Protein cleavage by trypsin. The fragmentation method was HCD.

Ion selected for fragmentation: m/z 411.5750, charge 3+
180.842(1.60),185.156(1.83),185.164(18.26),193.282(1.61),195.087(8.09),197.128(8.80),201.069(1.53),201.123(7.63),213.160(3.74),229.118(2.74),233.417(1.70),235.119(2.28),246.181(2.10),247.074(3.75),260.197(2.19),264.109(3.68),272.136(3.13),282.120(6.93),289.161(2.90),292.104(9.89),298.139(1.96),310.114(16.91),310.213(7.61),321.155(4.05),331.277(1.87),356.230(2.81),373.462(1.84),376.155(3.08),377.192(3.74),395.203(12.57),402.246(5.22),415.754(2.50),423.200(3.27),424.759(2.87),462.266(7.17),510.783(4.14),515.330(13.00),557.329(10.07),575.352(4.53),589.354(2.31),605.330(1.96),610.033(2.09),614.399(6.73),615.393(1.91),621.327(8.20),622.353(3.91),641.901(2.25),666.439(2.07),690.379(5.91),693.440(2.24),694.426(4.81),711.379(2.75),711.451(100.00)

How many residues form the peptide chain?
Residue count: 11.

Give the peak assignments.
  289.161 y2
  402.246 y3
  515.330 y4
  614.399 y5
  711.451 y6
  356.230 y6²⁺
  424.759 y7²⁺
  510.783 y9²⁺
  213.160 b2
  272.136 y2-NH3
  694.426 y6-NH3
  185.164 a2
  195.087 int. GH
  197.128 int. PV
  201.123 int. ID-CO
  229.118 int. ID
  235.119 int. HP
  310.114 int. DGH
  310.213 int. PVL
  423.200 int. IDGH

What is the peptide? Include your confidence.
VIDGHPVLLNR
How sure: 99%
Not ruled out: n/a

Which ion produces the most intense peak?
m/z 711.451 corresponds to y6, i.e. the last 6 residues (PVLLNR), charge 1+.